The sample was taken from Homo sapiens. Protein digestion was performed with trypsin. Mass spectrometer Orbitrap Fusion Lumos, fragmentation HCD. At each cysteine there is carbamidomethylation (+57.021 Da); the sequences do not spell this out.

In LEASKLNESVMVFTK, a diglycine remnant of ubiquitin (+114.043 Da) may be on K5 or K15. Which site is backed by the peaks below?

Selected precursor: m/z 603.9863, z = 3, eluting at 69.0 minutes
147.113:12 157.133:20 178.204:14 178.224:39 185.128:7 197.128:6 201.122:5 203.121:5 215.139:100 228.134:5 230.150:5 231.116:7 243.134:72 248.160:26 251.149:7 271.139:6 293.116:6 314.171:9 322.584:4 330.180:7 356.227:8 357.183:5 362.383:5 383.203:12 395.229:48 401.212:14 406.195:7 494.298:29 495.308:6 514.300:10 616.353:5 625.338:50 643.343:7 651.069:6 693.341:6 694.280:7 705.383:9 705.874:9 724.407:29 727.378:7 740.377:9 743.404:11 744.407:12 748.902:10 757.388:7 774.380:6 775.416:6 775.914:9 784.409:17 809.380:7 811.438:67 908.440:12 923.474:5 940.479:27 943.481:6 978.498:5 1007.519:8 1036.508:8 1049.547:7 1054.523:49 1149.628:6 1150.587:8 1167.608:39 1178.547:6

The signal assigned to y3 at 395.229, y5 at 625.338 and y7 at 811.438 is compatible with K5 and not with K15. The site of modification is K5; the peptide is LEASK(gg)LNESVMVFTK.

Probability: 0.99
Annotated peaks: 147.113 is y1, 203.121 is int(VM-CO), 215.139 is a2, 228.134 is int(LN), 230.150 is y2-H2O, 231.116 is int(VM), 243.134 is b2, 248.160 is y2, 314.171 is b3, 330.180 is int(SK(gg)), 356.227 is int(K(gg)L), 383.203 is int(ASK(gg)-H2O), 395.229 is y3, 401.212 is int(ASK(gg)), 494.298 is y4, 514.300 is int(ASK(gg)L), 625.338 is y5, 643.343 is b5, 705.383 is y11 2+, 724.407 is y6, 740.377 is y12-NH3 2+, 784.409 is y13 2+, 811.438 is y7, 940.479 is y8, 1036.508 is y9-H2O, 1054.523 is y9, 1150.587 is y10-NH3, 1167.608 is y10